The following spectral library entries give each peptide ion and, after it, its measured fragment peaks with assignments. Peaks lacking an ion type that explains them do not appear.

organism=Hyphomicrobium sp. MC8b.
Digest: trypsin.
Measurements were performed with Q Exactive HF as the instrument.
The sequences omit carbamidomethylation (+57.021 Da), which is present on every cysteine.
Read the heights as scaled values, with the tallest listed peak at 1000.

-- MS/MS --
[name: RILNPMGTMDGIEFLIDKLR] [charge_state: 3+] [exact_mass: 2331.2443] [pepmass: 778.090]
497.320; 1000 "b4+"
1186.571; 890 "b11+"
1033.605; 881 "y8+"
904.562; 834 "y7+"
416.297; 810 "y3+"
644.409; 653 "y5+"
757.491; 622 "y6+"
1129.553; 414 "b10+"
531.326; 388 "y4+"
883.480; 367 "b8+"
782.437; 329 "b7+"
725.413; 314 "b6+"
175.120; 307 "y1+"
1203.707; 295 "y10+"
1318.753; 250 "y11+"
865.471; 209 "b8-H2O+"
1271.658; 200 "a12+"
1015.589; 200 "y8-H2O+"
233.165; 124 "internal FL-CO"
986.523; 121 "a9+"
171.113; 120 "internal GI"
297.690; 115 "b5++"
1014.527; 114 "b9+"
383.277; 108 "b3+"
855.483; 106 "a8+"
697.418; 106 "a6+"
1299.640; 96 "b12+"
288.203; 61 "y2+"
249.124; 60 "internal EF-CO"
633.240; 54 "internal PMGTMD"
391.719; 53 "b7++"
514.297; 50 "y4-NH3+"
277.117; 50 "internal EF"
1449.758; 48 "y12+"
304.096; 47 "internal MDG"
480.295; 44 "b4-NH3+"
387.173; 43 "internal PMGT"
261.160; 42 "internal FL"
442.246; 42 "b8++"
1169.547; 41 "b11-NH3+"
379.254; 41 "y6++"
1168.559; 40 "b11-H2O+"
508.299; 38 "y8-H2O++"
247.074; 38 "internal MD"
355.281; 35 "a3+"
627.379; 33 "y5-NH3+"
594.373; 33 "b5+"
585.280; 32 "b11-NH3++"
Reliability: 99%

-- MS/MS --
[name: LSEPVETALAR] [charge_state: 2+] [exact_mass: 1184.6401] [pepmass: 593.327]
856.487; 1000 "y8+"
660.367; 616 "y6+"
86.097; 464 "Imm-L/I"
169.133; 391 "internal PV-CO"
531.324; 374 "y5+"
183.113; 299 "b2-H2O+"
102.055; 277 "Imm-E"
759.437; 271 "y7+"
175.119; 170 "y1+"
197.128; 166 "internal PV"
430.278; 126 "y4+"
312.154; 115 "b3-H2O+"
201.124; 112 "b2+"
173.127; 110 "a2+"
642.356; 110 "y6-H2O+"
1072.570; 109 "y10+"
199.070; 106 "internal SE-H2O"
326.169; 99 "internal EPV"
428.746; 86 "y8++"
84.045; 81 "Imm-E-H2O"
985.522; 78 "y9+"
246.156; 36 "y2+"
217.081; 35 "internal SE"
359.239; 35 "y3+"
967.521; 28 "y9-H2O+"
158.092; 27 "y1-NH3+"
189.086; 25 "internal SE-CO"
229.117; 25 "internal VE"
498.256; 25 "internal PVETA"
643.348; 24 "y6-NH3+"
302.133; 22 "internal ETA"
Reliability: 99%

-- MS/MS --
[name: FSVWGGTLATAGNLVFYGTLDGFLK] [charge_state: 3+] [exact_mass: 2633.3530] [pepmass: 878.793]
1160.600; 1000 "y10+"
850.465; 908 "y8+"
464.286; 686 "y4+"
1013.530; 648 "y9+"
316.165; 437 "b3-H2O+"
579.314; 332 "y5+"
260.196; 246 "y2+"
1259.669; 237 "y11+"
692.398; 232 "y6+"
235.107; 223 "b2+"
217.097; 198 "b2-H2O+"
793.447; 195 "y7+"
1002.507; 170 "b10-H2O+"
320.123; 161 "internal DGF"
901.450; 154 "b9-H2O+"
520.251; 138 "b4+"
243.108; 138 "internal AGN"
1142.581; 121 "y10-H2O+"
407.263; 120 "y3+"
334.175; 116 "b3+"
207.112; 105 "a2+"
995.514; 105 "y9-H2O+"
219.149; 97 "internal VF-CO"
830.420; 63 "b8-H2O+"
1073.550; 61 "b11-H2O+"
848.431; 59 "b8+"
205.097; 56 "internal GF"
1244.609; 55 "b13-H2O+"
247.143; 55 "internal VF"
356.192; 53 "internal AGNL"
1130.551; 52 "b12-H2O+"
285.154; 51 "internal GNL"
373.184; 51 "internal SVW"
185.128; 47 "internal LA"
1357.684; 47 "b14-H2O+"
215.139; 46 "internal TL"
322.140; 45 "internal YGT"
433.206; 43 "internal LDGF"
Reliability: 99%